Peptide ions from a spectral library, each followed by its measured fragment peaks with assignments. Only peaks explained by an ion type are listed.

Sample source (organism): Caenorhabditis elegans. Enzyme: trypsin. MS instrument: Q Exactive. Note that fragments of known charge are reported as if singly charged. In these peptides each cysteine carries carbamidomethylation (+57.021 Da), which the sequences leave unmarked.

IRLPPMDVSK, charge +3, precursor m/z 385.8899
BEGIN PEAKS
mz 147.112 abund 94 y1
mz 216.135 abund 42 y2-H2O
mz 234.144 abund 340 y2
mz 240.669 abund 135 b4^2+
mz 253.165 abund 166 b2-NH3
mz 270.192 abund 93 b2
mz 289.191 abund 36 b5^2+
mz 333.215 abund 53 y3
mz 355.282 abund 36 a3
mz 383.277 abund 1000 b3
mz 448.238 abund 196 y4
mz 579.281 abund 209 y5
mz 676.339 abund 88 y6
END PEAKS
Conf.: 0.99

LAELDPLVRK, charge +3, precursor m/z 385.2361
BEGIN PEAKS
mz 147.112 abund 31 y1
mz 157.134 abund 202 a2
mz 185.128 abund 99 b2
mz 364.226 abund 51 y6^2+
mz 402.285 abund 113 y3
mz 476.284 abund 19 y8-H2O^2+
mz 485.285 abund 32 y8^2+
mz 515.364 abund 45 y4
mz 612.418 abund 1000 y5
mz 727.443 abund 50 y6
mz 840.531 abund 36 y7
END PEAKS
Conf.: 0.99